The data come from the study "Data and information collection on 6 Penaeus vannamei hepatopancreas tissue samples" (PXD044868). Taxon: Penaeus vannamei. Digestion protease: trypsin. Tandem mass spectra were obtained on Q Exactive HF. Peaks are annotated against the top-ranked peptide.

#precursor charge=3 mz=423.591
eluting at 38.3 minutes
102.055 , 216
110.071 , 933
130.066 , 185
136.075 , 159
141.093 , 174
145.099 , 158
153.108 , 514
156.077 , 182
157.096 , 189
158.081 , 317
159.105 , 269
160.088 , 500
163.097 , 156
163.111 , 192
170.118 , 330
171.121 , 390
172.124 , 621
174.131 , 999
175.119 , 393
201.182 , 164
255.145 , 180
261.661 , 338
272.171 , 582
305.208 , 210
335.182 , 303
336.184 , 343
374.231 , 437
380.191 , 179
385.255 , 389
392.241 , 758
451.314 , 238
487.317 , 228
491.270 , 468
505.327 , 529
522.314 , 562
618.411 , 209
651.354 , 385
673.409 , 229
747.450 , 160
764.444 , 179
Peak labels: y1 175.119, y2 272.171, y3 385.255, y4 522.314, y4++ 261.661, y5 651.354, y6 764.444, b1 392.241, b2 505.327, b3 618.411, b4 747.450, y2-NH3 255.145, b2-H2O 487.317, internal LEH 380.191, imm(E) 102.055, imm(H) 110.071
Candidate sequences: {"(itraq8)-SILEHLPR": "confident, 99%"}
Calculated mass: 1267.7555 Da | Explained intensity: 45% | Cleavages seen: 7 of 7 | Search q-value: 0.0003 | Protein match: Protein transport protein Sec24C (C7M84_012912, A0A3R7SNY8) | Species: Penaeus vannamei